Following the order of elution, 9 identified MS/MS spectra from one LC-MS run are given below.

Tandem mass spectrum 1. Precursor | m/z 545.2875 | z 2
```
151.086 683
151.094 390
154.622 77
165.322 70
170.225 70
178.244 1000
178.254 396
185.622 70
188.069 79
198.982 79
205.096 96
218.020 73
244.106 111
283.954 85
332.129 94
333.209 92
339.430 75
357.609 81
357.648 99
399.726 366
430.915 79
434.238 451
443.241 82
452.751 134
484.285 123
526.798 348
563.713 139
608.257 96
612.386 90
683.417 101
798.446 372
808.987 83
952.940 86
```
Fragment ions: y1+ (205.10), b6-H2O++ (333.21), b7++ (399.73), b8-H2O++ (434.24), b8++ (443.24), b4+ (484.29), b5+ (612.39), b6+ (683.42), b7+ (798.45)
Sequence: RVVEKADSW
Conf.: very strong

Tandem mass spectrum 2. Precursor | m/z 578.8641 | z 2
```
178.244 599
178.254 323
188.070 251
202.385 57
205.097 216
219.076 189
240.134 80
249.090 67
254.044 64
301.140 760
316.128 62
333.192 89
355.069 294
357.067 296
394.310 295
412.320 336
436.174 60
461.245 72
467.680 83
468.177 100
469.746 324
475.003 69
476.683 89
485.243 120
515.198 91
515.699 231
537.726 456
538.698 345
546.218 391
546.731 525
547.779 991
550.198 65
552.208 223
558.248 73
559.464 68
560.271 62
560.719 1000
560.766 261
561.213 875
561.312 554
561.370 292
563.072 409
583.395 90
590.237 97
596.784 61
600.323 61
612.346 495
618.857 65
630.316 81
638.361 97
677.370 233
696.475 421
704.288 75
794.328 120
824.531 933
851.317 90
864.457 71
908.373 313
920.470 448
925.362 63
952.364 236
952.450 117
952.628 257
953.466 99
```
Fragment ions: y1+ (205.10), y2+ (333.19), y3+ (461.25), b5+ (583.40), b6+ (696.48), b7+ (824.53), b8+ (952.63)
Sequence: RIVTIIQKW
Conf.: strong

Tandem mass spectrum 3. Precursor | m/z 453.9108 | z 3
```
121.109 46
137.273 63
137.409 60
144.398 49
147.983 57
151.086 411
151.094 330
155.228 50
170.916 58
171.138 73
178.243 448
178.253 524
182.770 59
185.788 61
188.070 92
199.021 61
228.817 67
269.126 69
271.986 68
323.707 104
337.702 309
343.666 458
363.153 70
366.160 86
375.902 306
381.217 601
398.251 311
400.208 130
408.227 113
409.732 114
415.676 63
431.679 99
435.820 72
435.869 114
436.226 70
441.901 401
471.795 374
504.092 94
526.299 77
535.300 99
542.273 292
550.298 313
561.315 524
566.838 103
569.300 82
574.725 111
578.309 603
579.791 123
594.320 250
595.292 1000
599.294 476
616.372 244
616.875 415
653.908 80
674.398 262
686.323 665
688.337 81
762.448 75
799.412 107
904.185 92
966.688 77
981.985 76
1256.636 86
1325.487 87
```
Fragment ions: b5++ (337.70), y6++ (343.67), b6++ (381.22), b3+ (398.25), y7++ (400.21), b7++ (409.73), y4+ (542.27), b4+ (561.32), y5+ (599.29), b5+ (674.40), y6+ (686.32), y7+ (799.41)
Sequence: RQIYLSGLHSW
Conf.: very strong

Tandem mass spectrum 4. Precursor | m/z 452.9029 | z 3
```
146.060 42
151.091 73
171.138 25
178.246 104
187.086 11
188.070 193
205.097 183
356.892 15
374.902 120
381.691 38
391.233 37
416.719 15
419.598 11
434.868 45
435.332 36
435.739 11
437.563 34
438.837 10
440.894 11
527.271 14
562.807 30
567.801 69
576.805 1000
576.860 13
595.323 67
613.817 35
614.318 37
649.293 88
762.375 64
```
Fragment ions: y1-H2O+ (187.09), y1+ (205.10), b6++ (381.69), internal-KYV (391.23), b8++ (527.27), b9-H2O++ (567.80), b9++ (576.81), y4+ (595.32), b5+ (649.29), b6+ (762.38)
Sequence: RVYDDLKYVW
Conf.: strong

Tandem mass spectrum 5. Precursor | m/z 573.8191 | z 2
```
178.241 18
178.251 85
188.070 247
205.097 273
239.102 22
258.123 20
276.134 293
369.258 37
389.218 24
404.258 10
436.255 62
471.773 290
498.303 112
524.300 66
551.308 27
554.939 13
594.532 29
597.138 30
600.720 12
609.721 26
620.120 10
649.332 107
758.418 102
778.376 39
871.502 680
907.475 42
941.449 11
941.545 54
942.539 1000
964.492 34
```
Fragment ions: y1+ (205.10), y2-H2O+ (258.12), y2+ (276.13), b3+ (369.26), y3+ (389.22), b7++ (436.26), b8++ (471.77), b4+ (498.30), y5+ (649.33), b6+ (758.42), y6+ (778.38), b7+ (871.50), b8+ (942.54)
Sequence: RIVEPYIAW
Conf.: very strong

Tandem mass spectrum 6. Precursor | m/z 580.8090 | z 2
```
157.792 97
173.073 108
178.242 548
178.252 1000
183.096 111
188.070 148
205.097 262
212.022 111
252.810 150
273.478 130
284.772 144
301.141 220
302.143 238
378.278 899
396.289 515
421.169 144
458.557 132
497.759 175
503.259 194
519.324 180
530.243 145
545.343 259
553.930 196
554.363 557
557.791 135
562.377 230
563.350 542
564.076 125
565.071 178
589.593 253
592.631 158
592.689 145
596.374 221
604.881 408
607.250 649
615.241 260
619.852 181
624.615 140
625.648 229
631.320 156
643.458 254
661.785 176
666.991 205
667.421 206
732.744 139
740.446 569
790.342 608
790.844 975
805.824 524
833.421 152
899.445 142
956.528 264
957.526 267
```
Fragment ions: y1+ (205.10), y3+ (421.17), b6+ (554.36), y4+ (607.25), b7+ (740.45), y6+ (833.42), b9+ (956.53), b9+ isotope (957.53)
Sequence: GAAKLLWSEW
Conf.: strong
Further peaks fit a co-eluting peptide: ASLEEQLQGW (2+), giving y4+ (503.26), b5+ (530.24), y5+ (631.32), b8+ (899.45)

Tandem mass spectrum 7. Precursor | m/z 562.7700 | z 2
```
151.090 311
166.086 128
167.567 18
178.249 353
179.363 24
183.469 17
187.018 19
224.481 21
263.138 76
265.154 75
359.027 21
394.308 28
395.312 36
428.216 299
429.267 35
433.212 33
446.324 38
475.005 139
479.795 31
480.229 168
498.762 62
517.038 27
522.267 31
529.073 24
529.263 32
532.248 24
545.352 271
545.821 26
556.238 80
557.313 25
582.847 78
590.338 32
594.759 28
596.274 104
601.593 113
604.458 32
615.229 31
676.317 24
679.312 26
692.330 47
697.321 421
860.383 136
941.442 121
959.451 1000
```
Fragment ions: y1+ (166.09), internal-YV (263.14), y2+ (265.15), y3+ (428.22), b4+ (433.21), y4+ (529.26), b5+ (596.27), b6-H2O+ (679.31), y5+ (692.33), b6+ (697.32), b7+ (860.38), b8-H2O+ (941.44), b8+ (959.45)
Sequence: ATLM(+15.99)YTYVF
Conf.: very strong

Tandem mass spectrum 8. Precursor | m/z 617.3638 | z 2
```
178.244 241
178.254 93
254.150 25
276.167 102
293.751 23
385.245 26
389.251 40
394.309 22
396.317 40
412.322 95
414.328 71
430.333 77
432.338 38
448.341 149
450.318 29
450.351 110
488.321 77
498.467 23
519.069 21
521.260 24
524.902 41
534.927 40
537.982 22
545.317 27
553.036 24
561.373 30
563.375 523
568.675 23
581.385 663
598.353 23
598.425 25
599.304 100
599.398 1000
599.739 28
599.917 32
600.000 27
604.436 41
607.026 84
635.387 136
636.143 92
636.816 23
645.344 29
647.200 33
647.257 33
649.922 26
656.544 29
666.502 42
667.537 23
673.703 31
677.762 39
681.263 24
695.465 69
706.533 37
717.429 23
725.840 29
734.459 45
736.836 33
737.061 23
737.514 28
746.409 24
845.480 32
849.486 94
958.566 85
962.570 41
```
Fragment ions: b3-H2O+ (254.15), y2+ (276.17), b4+ (385.25), y3+ (389.25), y4+ (488.32), y5+ (635.39), y6-NH3+ (717.43), y6+ (734.46), b7+ (746.41), b8+ (845.48), y7+ (849.49), b9+ (958.57), y8+ (962.57)
Sequence: ASLLDVFVLTR
Conf.: strong

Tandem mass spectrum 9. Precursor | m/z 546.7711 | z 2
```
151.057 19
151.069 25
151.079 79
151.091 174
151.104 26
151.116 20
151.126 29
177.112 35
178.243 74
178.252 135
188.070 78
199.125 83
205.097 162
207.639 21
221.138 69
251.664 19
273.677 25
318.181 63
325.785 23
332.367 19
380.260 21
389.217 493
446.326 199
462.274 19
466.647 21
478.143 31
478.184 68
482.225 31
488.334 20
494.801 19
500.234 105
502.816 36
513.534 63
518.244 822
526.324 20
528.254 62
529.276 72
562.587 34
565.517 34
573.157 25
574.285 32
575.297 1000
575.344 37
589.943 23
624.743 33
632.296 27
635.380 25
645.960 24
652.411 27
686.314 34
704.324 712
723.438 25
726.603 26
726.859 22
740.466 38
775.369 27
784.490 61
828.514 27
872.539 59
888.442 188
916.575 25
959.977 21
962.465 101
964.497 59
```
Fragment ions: y1+ (205.10), y2+ (318.18), y3+ (389.22), b5-H2O+ (500.23), b5+ (518.24), y4+ (575.30), b6-H2O+ (686.31), b6+ (704.32), b8+ (888.44)
Sequence: TSTDIWALW
Conf.: very strong

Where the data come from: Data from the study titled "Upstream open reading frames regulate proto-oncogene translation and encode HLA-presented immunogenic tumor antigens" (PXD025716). Species: Homo sapiens. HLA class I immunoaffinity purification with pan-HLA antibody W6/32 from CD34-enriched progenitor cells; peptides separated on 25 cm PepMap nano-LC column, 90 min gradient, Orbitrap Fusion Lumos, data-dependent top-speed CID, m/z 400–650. The sample: material: CD34-enriched hematopoietic progenitor cells from mobilized blood; clinical group: benign (no hematological malignancy); extract: HLA class I peptides (W6/32 immunoaffinity); method: nano-LC-MS/MS, Orbitrap Fusion Lumos, CID, positive. Digestion enzyme: none used. Fragmentation: CID.